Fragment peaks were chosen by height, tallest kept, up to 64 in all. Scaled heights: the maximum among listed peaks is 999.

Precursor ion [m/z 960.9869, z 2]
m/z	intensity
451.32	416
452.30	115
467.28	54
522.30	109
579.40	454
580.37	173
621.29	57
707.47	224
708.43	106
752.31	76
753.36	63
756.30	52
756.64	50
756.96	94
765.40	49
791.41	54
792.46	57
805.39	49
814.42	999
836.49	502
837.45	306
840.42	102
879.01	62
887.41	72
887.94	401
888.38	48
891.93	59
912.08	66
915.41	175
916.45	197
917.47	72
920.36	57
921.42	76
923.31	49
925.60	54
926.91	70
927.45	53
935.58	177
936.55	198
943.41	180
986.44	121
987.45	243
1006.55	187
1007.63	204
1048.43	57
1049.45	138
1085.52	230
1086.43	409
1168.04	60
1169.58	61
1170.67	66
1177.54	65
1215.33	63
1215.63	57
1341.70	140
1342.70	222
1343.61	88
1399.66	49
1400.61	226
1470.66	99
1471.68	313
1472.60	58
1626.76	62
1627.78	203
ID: FFDGLGDYAVEQGAK(tmtpro)
Confidence: confident
Formula: C82[13C]7H130N18[15N]2O27
Calculated monoisotopic mass: 1919.9590 Da
Matched intensity: 46%
Taxon: Streptomyces formicae
Measured neutral mass: 1919.959 Da
Fragment annotation: {"836.49": "y5", "579.40": "y3", "451.32": "y1", "887.94": "y14++", "837.45": "y5 M+1", "1085.52": "b10", "707.47": "y4", "1342.70": "b12", "1006.55": "y7", "935.58": "y6", "915.41": "b8", "1341.70": "y10", "986.44": "b9", "452.30": "y1 M+1", "522.30": "y2", "708.43": "y4 M+1", "1470.66": "b14", "1343.61": "b12 M+1", "752.31": "b7", "1626.76": "y13", "1169.58": "y8", "467.28": "b4", "756.64": "y12++", "1399.66": "b13"}

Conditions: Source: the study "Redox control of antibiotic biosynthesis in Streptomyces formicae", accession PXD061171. Derived from Streptomyces formicae. Experimental condition: material: whole-cell biomass; medium: SFM agar; time: 5 days growth. The proteins were cleaved with trypsin. The mass spectrometer used was Orbitrap Eclipse, with CID as the fragmentation method. The fragment scans are low resolution (about ±0.5 m/z).